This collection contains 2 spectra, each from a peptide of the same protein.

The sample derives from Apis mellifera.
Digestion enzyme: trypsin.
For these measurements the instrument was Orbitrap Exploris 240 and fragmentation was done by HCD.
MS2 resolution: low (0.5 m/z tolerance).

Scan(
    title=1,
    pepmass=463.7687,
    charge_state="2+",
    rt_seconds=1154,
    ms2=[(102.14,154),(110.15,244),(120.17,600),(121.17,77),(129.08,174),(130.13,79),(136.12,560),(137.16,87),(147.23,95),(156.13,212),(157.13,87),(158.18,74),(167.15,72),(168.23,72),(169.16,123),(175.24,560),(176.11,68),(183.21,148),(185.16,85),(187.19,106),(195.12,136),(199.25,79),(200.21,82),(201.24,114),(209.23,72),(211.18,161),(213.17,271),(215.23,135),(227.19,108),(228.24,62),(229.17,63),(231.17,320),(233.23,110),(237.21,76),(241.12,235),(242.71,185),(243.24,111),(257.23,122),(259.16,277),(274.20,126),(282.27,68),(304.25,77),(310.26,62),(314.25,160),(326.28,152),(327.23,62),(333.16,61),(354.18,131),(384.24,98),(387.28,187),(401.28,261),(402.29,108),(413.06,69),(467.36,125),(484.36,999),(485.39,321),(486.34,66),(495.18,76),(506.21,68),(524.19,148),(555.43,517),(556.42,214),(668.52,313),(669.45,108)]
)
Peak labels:
- 102.14: a1+
- 175.24: y1+
- 231.17: a2+
- 241.12: b2-H2O+
- 242.71: y4++
- 257.23: y2-NH3+
- 259.16: b2+
- 274.20: y2+
- 354.18: b3-H2O+
- 387.28: y3+
- 467.36: y4-NH3+
- 484.36: y4+
- 485.39: y4+ 13C
- 555.43: y5+
- 556.42: y5+ 13C
- 668.52: y6+
- 669.45: y6+ 13C
Candidate sequences:
1. EEIAPLVR, firm

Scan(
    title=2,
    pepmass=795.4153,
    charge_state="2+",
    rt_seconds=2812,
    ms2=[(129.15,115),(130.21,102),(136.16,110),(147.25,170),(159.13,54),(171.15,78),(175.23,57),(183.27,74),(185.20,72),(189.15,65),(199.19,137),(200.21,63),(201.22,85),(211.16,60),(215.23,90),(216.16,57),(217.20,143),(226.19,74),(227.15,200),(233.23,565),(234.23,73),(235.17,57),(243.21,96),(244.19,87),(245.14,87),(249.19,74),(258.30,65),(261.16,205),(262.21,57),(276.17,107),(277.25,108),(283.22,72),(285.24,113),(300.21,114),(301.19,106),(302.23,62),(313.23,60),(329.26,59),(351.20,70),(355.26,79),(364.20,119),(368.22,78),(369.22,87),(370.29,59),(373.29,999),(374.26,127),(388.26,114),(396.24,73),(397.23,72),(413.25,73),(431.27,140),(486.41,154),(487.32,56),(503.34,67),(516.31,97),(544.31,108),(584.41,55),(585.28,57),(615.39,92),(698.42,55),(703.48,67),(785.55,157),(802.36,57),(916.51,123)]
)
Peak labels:
- 129.15: y1-H2O+
- 147.25: y1+
- 233.23: a2+
- 243.21: b2-H2O+
- 258.30: y2-H2O+
- 261.16: b2+
- 276.17: y2+
- 355.26: y3-H2O+
- 373.29: y3+
- 374.26: y3+ 13C
- 486.41: y4+
- 544.31: b5-NH3+
- 615.39: y5+
- 785.55: y7+
- 916.51: y8+
Candidate sequences:
1. LFENGLMGIEIPEK, firm

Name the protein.
Short/branched chain specific acyl-CoA dehydrogenase, mitochondrial (409712, A0A7M7R3X8).

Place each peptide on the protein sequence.
EEIAPLVR (55-62), LFENGLMGIEIPEK (78-91).

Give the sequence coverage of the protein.
22 of 414 residues, which is 5%.